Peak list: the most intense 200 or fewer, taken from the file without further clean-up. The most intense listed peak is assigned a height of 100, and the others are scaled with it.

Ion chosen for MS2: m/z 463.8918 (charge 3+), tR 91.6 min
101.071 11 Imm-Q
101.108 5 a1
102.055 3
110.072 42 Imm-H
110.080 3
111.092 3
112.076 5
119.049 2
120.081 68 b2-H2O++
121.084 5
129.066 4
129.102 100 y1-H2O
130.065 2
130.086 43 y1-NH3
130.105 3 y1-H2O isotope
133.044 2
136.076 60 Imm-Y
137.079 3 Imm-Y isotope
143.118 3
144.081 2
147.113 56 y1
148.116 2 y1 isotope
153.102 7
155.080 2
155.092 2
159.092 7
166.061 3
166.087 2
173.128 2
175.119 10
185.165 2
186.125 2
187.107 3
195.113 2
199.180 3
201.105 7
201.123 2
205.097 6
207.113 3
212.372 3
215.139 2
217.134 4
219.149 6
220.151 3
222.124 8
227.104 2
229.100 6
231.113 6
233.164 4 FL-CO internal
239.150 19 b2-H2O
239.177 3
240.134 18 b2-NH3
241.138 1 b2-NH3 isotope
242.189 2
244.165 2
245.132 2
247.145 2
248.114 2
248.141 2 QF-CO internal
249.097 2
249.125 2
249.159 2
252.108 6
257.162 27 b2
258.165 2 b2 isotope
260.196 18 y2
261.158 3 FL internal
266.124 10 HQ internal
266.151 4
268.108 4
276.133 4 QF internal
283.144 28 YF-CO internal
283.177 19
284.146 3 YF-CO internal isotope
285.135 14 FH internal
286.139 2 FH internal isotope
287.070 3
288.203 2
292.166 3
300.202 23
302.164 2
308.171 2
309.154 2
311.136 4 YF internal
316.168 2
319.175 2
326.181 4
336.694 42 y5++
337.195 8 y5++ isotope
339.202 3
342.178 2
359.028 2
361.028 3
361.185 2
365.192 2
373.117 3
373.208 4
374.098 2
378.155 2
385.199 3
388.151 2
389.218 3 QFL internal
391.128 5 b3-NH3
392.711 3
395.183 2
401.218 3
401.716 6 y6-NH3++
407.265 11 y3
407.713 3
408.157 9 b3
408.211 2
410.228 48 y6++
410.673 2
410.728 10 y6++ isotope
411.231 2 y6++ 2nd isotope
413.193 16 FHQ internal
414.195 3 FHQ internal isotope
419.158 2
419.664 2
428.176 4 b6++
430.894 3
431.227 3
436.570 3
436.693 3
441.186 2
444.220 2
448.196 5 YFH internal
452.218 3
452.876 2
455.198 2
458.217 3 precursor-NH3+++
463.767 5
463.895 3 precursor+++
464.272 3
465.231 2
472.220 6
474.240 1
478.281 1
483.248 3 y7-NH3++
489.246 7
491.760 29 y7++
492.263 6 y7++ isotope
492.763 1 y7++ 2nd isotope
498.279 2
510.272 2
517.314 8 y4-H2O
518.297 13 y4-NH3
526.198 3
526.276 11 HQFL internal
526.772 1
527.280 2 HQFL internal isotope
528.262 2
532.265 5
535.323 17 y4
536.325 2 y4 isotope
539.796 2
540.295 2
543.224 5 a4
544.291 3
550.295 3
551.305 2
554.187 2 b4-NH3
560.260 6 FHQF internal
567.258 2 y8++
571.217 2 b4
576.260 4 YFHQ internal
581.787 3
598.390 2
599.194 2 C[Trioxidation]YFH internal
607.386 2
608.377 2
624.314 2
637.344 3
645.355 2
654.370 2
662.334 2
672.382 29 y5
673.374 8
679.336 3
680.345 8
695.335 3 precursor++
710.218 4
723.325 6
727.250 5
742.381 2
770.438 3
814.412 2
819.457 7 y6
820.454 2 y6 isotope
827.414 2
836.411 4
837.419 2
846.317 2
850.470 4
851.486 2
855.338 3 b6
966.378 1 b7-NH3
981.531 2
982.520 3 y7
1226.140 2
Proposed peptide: KQC[Trioxidation]YFHQFLK
Chance of being right: 0.90
Calculated mass: 1388.6547 Da
Mass error: -0.8 ppm
Intensity explained: 67%
Backbone bonds with an ion: 8 of 9
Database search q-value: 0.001
Observed mass: 1388.654 Da
Stretches of unproven order: K1-Q2

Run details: Sample species: Mus musculus. Sample details: genotype: wild type; material: intestine; extract: integral membrane fraction (carbonate-extracted); time: adult. Enzymatic digestion was performed using trypsin.